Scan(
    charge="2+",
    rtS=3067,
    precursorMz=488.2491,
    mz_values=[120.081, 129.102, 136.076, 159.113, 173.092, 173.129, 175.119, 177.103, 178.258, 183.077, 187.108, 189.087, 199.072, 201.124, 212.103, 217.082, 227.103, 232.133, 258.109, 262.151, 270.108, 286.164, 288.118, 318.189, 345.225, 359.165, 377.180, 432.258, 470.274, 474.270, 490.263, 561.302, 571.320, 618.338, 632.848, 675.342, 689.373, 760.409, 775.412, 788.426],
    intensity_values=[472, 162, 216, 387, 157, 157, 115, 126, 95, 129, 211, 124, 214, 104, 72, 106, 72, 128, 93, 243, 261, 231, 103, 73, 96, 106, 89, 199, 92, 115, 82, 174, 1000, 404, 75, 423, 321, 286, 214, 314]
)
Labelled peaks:
175.119 y(1) +R
345.225 y(3) +VA
474.270 y(4) +E
571.320 y(5) +P
286.164 y(5)(2+)
775.412 y(7) +GF
258.109 b(3) +EAG
183.077 b(2)-H2O
173.092 a(2)
120.081 imm. F
Candidate sequences:
* EAGFPEVAR (99%)
Calculated monoisotopic mass: 974.4821 Da; Mass error: +1.5 ppm; Species: Homo sapiens; Residues whose order the peaks leave open: E1-A2, V7-A8

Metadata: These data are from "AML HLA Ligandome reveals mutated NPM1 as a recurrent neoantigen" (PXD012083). Sample source (organism): Homo sapiens. Conditions of this sample: clinical group: acute myeloid leukemia; extract: HLA-bound peptides (immunoprecipitation). Sample preparation did not include digestion with a protease. Fragmentation: HCD.